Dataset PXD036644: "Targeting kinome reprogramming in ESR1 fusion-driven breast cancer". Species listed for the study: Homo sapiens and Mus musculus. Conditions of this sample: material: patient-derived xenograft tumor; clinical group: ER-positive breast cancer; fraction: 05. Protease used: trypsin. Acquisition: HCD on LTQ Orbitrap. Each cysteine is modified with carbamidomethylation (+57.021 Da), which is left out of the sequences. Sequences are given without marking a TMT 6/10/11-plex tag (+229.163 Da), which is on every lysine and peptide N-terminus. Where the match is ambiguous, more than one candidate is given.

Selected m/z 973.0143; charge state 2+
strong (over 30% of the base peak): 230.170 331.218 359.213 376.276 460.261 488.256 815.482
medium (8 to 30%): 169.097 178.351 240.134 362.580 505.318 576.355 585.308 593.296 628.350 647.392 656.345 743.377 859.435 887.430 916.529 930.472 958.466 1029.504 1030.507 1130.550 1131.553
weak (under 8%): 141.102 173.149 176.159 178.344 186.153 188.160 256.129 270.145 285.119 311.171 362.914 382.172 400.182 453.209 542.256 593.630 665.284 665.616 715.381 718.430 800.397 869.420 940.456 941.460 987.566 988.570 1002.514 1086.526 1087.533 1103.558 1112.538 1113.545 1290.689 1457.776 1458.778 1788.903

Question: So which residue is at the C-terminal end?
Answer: The residue is lysine (K).

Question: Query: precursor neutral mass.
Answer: 1944.014 Da, from (m/z − 1.00728) × 2.

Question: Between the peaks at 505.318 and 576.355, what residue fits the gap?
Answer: gap=71.037; residue=alanine (A); residue mass=71.037

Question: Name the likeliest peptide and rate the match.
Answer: EEPASGSAATPAAAEK - almost certain, 99%

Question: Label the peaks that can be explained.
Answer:
141.102,internal PA-CO
169.097,internal PA
230.170,whole tag
240.134,internal PAA
256.129,internal PAS
270.145,internal ATP
311.171,internal PAAA
331.218,a1+
359.213,b1+
376.276,y1+
400.182,internal PASGS
460.261,a2+
488.256,b2+
505.318,y2+
576.355,y3+
585.308,b3+
628.350,a4+
647.392,y4+
656.345,b4+
715.381,a5+
718.430,y5+
743.377,b5+
800.397,b6+
815.482,y6+
859.435,a7+
869.420,b7-H2O+
887.430,b7+
916.529,y7+
930.472,a8+
940.456,b8-H2O+
941.460,b8-H2O+ M+1
958.466,b8+
987.566,y8+
988.570,y8+ M+1
1029.504,b9+
1030.507,b9+ M+1
1112.538,b10-H2O+
1113.545,b10-H2O+ M+1
1130.550,b10+
1457.776,y14+

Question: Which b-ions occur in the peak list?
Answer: b1, b2, b3, b4, b5, b6, b7, b8, b9 and b10.

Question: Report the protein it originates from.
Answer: Myristoylated alanine-rich C-kinase substrate (Marcks, P26645, Mus musculus), residues 70 to 85.

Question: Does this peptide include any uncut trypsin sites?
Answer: None.

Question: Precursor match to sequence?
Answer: The theoretical value, m/z 973.0176, yields a relative error of -3.4 ppm.